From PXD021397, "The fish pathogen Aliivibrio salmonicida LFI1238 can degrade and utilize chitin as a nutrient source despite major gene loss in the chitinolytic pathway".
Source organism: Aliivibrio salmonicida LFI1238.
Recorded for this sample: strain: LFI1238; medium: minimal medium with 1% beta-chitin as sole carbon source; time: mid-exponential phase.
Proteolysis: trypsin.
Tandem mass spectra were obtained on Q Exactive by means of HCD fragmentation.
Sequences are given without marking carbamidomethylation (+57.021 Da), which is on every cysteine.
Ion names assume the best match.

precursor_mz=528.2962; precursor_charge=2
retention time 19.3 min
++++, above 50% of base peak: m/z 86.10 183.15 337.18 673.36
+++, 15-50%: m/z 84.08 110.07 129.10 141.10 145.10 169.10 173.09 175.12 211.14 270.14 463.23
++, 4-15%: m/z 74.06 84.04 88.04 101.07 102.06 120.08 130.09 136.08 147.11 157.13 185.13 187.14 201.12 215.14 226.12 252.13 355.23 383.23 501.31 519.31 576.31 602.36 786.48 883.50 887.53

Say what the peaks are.
175.12 y1
463.23 y4
576.31 y5
673.36 y6
337.18 y6^2
883.50 y8
173.09 b2
270.14 b3
383.23 b4
252.13 b3-18
74.06 a1
145.10 a2
355.23 a4
141.10 internal-AP-28
169.10 internal-AP
183.15 internal-PI-28
201.12 internal-LS
211.14 internal-PI
86.10 imm L/I

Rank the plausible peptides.
#1 TAPIPLSSNR: high